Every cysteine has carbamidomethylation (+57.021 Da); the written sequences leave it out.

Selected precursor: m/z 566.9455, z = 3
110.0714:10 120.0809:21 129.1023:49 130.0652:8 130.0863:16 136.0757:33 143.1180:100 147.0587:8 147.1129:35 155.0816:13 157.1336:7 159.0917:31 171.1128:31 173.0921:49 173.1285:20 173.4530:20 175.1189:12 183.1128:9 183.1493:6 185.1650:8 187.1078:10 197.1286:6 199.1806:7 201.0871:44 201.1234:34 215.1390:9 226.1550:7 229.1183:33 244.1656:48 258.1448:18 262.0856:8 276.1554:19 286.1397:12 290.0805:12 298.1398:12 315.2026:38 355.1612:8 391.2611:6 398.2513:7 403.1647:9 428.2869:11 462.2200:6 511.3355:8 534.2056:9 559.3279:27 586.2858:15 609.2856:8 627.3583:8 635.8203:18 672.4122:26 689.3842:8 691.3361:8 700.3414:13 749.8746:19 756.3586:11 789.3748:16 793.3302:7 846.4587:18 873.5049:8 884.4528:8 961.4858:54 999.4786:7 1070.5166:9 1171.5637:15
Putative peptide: AEVEVTADKFFADEK
Chance of being right: 0.99
Modified residues: none
Formula: C76H115N17O27
Theoretical neutral mass: 1697.8148 Da
Precursor mass error: -0.1 ppm
Explained intensity: 32%
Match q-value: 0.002
Identified fragments: 147.1129 is y1, 276.1554 is y2, 462.2200 is y4, 609.2856 is y5, 756.3586 is y6, 884.4528 is y7, 999.4786 is y8, 1070.5166 is y9, 1171.5637 is y10, 586.2858 is y10²⁺, 635.8203 is y11²⁺, 749.8746 is y13²⁺, 201.0871 is b2, 129.1023 is y1-H2O, 130.0863 is y1-NH3, 258.1448 is y2-H2O, 691.3361 is y12-H2O²⁺, 173.0921 is a2, 120.0809 is imm(F)

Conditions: The study covers Sulfurospirillum multivorans and Sulfurospirillum cavolei NBRC 109482. Cells lysed by bead mill; crude extract run briefly into SDS gel, band excised, reduced, alkylated, trypsin digested, ZipTip desalted; nano-LC C18 90 min gradient, Orbitrap Fusion DDA with HCD. The sample: material: cells; extract: crude extract, short SDS gel cleanup. The protein sample was treated with trypsin for digestion. Spectra were recorded on Orbitrap Fusion using HCD fragmentation.